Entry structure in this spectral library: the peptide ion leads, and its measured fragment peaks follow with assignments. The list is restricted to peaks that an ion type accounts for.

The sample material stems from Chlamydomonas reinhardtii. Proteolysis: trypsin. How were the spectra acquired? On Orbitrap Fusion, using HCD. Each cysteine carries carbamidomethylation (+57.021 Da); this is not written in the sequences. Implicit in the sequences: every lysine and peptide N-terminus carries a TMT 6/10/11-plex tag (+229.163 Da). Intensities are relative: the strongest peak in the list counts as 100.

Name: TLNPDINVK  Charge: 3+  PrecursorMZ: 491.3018
(185.09, 6) int PD-CO
(213.09, 21) int PD
(228.13, 3) int LN
(230.17, 11) cleaved tag
(331.22, 9) b1
(376.28, 67) y1
(416.31, 3) a2
(444.30, 19) b2
(449.27, 2) y6-NH3++
(475.34, 31) y2
(530.35, 8) a3
(558.35, 100) b3
(572.36, 14) y3-NH3
(589.39, 58) y3
(655.40, 2) b4
(685.45, 5) y4-NH3
(702.47, 14) y4
(753.40, 4) b5-NH3
(770.43, 96) b5
(800.47, 3) y5-NH3
(817.50, 3) y5
(883.51, 6) b6
(997.55, 7) b7
P(correct): 99%

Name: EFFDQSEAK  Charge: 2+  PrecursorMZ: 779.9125
(230.17, 63) cleaved tag
(331.22, 18) a1
(359.21, 51) b1
(376.28, 32) y1
(447.31, 35) y2
(478.29, 11) a2
(506.28, 31) b2
(576.36, 14) y3
(625.36, 12) a3
(653.35, 21) b3
(663.39, 28) y4
(768.38, 100) b4
(770.91, 29) prec-H2O++
(773.44, 9) y5-H2O
(774.43, 18) y5-NH3
(791.45, 66) y5
(868.44, 7) a5
(896.44, 25) b5
(906.48, 35) y6
(983.47, 14) b6
(1053.54, 26) y7
(1084.52, 6) a7
(1094.50, 4) b7-H2O
(1112.51, 31) b7
(1183.55, 18) b8
(1200.61, 36) y8
P(correct): 99%

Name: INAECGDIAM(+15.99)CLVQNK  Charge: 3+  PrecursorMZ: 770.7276
(133.04, 6) Imm-C(cam)
(219.08, 6) int AM(+15.99)
(230.17, 23) cleaved tag
(376.28, 33) y1
(490.32, 36) y2
(528.34, 6) b3
(601.35, 17) y3-NH3
(618.38, 70) y3
(657.38, 22) b4
(700.43, 8) y4-NH3
(717.45, 51) y4
(817.41, 7) b5
(830.53, 17) y5
(989.46, 100) b7
(1102.54, 51) b8
(1173.58, 43) b9
(1320.61, 12) b10
P(correct): 99%